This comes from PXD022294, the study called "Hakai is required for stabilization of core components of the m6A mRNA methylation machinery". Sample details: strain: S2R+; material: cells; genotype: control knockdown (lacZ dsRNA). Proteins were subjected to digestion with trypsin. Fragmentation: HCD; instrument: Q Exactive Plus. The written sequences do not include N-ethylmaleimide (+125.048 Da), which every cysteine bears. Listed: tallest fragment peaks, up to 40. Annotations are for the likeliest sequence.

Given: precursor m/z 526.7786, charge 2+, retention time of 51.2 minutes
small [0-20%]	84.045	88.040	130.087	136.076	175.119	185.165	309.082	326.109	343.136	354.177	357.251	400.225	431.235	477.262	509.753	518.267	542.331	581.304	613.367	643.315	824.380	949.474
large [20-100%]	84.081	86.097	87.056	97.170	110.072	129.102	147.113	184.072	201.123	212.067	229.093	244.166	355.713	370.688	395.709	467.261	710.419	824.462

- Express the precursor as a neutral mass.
  1051.543 Da, obtained as 2 × (m/z − 1.00728).

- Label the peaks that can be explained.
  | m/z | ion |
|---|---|
| 147.113 | y1 +K |
| 244.166 | y2 +P |
| 357.251 | y3 +I |
| 542.331 | y5 +GQ |
| 613.367 | y6 +A |
| 710.419 | y7 +P |
| 355.713 | y7^2 |
| 824.462 | y8 +N |
| 229.093 | b2 +NN |
| 343.136 | b3 +N |
| 129.102 | y1-H2O |
| 130.087 | y1-NH3 |
| 212.067 | b2-NH3 |
| 326.109 | b3-NH3 |
| 87.056 | a1 |
| 518.267 | parent-NH3^2 |
| 354.177 | int(PAGQ) |
| 467.261 | int(PAGQI) |
| 84.045 | imm Q-NH3 |
| 84.081 | imm K-NH3 |
| 86.097 | imm L/I |

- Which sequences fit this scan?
  NNNPAGQIPK (confidence 99%)

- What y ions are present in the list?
  y1, y2, y3, y5, y6, y7 and y8.

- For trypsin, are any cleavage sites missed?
  None were missed.

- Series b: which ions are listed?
  b2 and b3.

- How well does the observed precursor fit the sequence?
  That is an error of +1.5 ppm, since the calculated m/z is 526.7778.